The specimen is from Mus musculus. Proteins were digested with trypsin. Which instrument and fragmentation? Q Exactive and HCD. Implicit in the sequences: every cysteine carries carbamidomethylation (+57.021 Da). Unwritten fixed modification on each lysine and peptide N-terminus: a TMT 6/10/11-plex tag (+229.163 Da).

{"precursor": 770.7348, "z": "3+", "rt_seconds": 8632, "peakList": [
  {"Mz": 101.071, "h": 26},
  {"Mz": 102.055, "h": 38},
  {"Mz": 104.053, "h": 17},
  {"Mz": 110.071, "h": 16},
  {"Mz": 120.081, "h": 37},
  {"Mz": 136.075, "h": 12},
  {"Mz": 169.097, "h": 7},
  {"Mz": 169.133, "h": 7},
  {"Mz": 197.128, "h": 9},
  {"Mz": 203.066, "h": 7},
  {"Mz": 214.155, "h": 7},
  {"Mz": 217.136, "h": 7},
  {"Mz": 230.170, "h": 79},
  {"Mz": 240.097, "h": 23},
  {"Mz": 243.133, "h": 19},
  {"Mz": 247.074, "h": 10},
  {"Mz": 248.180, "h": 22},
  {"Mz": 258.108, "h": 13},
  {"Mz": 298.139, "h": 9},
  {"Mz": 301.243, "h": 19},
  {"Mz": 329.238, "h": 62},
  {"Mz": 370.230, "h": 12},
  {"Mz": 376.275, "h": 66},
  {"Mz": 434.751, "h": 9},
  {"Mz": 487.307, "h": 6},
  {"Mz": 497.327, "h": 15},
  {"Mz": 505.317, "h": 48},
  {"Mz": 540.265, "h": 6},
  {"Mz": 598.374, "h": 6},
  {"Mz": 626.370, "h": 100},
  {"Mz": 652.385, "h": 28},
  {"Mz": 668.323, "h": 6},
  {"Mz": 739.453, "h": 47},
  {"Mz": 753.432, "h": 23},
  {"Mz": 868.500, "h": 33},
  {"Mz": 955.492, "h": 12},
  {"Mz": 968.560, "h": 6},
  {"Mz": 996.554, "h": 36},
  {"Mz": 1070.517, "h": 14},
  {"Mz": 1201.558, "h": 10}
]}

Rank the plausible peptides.
* VPAELEQIMDSDTFEK (prob. 99%)

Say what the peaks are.
y1 376.275, y2 505.317, y3 652.385, y4 753.432, y6 955.492, y7 1070.517, y8 1201.558, b1 329.238, b3 497.327, b4 626.370, b5 739.453, b6 868.500, b7 996.554, y2-18 487.307, a1 301.243, a4 598.374, a7 968.560, internal PA 169.097, internal DS 203.066, internal EQ-18 240.097, internal EL 243.133, internal MD 247.074, internal EQ 258.108, internal PAE 298.139, internal PAELE 540.265, internal PAELEQ 668.323, imm. Q 101.071, imm. E 102.055, imm. M 104.053, imm. F 120.081, tag ion 230.170

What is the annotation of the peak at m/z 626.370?
The peak at m/z 626.370 is assigned to b4, which represents the first 4 residues (VPAE), charge 1+.